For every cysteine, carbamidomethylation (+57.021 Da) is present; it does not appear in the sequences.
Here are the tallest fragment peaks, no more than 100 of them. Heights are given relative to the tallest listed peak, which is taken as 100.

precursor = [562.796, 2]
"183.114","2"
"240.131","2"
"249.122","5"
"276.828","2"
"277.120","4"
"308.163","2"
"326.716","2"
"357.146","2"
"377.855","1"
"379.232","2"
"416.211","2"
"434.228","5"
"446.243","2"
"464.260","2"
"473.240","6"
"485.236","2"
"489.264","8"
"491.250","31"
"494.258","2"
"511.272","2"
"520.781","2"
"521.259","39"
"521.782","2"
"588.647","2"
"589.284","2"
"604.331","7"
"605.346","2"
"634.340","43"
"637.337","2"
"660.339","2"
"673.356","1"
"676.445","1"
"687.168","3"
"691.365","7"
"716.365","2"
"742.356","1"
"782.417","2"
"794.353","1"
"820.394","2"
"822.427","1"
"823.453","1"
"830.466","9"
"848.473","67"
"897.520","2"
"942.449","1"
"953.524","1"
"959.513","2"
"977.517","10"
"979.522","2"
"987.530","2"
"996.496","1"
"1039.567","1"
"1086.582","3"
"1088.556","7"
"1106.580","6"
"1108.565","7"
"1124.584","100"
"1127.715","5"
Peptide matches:
- FEK[+86.0368]ISESAK (prob. 90%)
Monoisotopic mass: 1123.5761 Da | Share of listed intensity explained: 79% | Backbone bonds with an ion: 6 of 8 | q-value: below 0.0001 | Source protein: Sorting nexin-6 (Snx6, Q6P8X1) | Protein positions: 351-359 | Observed mass: 1123.577 Da
Identified fragments:
ion	m/z
p	1124.584
y7	848.473
y6	634.340
y5	521.259
b3	491.250
y8	977.517
y7-H2O	830.466
y8++	489.264
b4	604.331
b5	691.365
b3-H2O	473.240
a2	249.122
y4	434.228
b2	277.120
y8-H2O	959.513
y4-H2O	416.211
b6	820.394
b5-H2O	673.356

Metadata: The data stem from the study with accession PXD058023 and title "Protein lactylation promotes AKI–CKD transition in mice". The sample is from Mus musculus. Digested with trypsin. The instrument in this experiment was timsTOF Pro. Charge deconvolution was applied to those fragments whose charge was readable.